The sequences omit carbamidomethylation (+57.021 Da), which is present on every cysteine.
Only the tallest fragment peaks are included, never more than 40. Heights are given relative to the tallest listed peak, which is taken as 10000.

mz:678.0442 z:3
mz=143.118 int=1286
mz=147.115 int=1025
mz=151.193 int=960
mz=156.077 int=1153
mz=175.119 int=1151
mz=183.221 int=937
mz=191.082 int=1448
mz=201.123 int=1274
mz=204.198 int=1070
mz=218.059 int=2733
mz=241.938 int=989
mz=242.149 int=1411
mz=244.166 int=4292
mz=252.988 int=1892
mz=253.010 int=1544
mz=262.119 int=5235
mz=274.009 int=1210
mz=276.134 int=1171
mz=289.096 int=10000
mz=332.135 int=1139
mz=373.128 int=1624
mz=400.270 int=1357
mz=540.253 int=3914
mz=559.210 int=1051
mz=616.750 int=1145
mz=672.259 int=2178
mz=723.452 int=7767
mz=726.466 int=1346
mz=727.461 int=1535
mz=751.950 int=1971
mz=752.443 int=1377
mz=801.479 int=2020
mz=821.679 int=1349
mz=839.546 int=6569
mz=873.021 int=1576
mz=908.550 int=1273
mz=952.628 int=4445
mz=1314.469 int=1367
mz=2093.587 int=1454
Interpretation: CGAAAVAGFFQILNVLRPK, probability 0.99
Molecular formula: C93H150N26O23S
Precursor error: +1.0 ppm
Matched intensity: 44%
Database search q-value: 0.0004
Protein: Cytosol aminopeptidase domain-containing protein (NEMVEDRAFT_v1g189660, A7SGM8)
Neutral mass: 2031.111 Da
Interpreted peaks: y1 (147.115), b2 (218.059), QI internal (242.149), y2 (244.166), FQ internal (276.134), b3 (289.096), y3 (400.270), y6 (726.466), y13^2+ (751.950), y14^2+ (801.479), y7 (839.546), y8 (952.628)

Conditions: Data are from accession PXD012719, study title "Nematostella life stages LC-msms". The sample is from Nematostella vectensis. The enzyme used for digestion was trypsin. Spectra from Q Exactive. The peak lists were processed by MaxQuant, which moves fragments of known charge to their 1+ m/z.